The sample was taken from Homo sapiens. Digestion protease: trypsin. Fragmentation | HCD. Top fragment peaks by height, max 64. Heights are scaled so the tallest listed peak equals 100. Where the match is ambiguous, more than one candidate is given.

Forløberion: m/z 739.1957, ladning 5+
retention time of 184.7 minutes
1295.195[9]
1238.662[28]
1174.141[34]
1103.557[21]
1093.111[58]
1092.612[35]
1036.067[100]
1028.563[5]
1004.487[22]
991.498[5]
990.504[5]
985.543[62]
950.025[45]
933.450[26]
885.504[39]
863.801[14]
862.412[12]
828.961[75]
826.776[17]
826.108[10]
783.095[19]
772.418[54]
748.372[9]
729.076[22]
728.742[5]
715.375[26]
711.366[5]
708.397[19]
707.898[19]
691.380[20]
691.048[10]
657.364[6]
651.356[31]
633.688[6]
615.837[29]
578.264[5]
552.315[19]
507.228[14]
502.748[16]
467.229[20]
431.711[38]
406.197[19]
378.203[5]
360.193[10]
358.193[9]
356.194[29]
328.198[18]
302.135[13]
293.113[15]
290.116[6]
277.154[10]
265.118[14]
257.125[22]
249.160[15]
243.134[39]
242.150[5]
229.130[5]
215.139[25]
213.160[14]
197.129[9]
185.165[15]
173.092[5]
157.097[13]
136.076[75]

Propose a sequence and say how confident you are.
VGAGAPVYM[+15.9949]AAVLEYLTAEILELAGNAARDNKKTR
Confidence in the match: confident

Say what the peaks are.
imm Y 136.076, b2+ 157.097, int. TA 173.092, int. VL-CO 185.165, int. PV 197.129, int. VL 213.160, int. LT 215.139, int. AAV 242.150, int. LE 243.134, int. YL-CO 249.160, int. NAA 257.125, int. EY-CO 265.118, int. YL 277.154, int. M[+15.9949]AA 290.116, int. EY 293.113, int. TAE 302.135, a5+ 328.198, b5+ 356.194, int. PVY 360.193, int. YLT 378.203, int. LEY 406.197, int. PVYM[+15.9949] 507.228, b7+ 552.315, int. PVYM[+15.9949]A 578.264, y11++ 615.837, y17+++ 633.688, y12++ 651.356, y18+++ 657.364, y19+++ 691.048, y19+++ iso1 691.380, y13++ 707.898, y13++ iso1 708.397, b8+ 715.375, y20+++ 728.742, y14++ 772.418, y21+++ 783.095, y22+++ 826.108, y15++ 828.961, b9+ 862.412, y23+++ 863.801, y16++ 885.504, b10+ 933.450, y17++ 950.025, y18++ 985.543, b11+ 1004.487, y19++ 1036.067, y20++ 1092.612, y20++ iso1 1093.111, b12+ 1103.557, y21++ 1174.141, y22++ 1238.662, y23++ 1295.195

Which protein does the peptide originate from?
Histone H2A type 2-A (H2AC18, Q6FI13), residues 44 to 78 (shared; other genes: 1).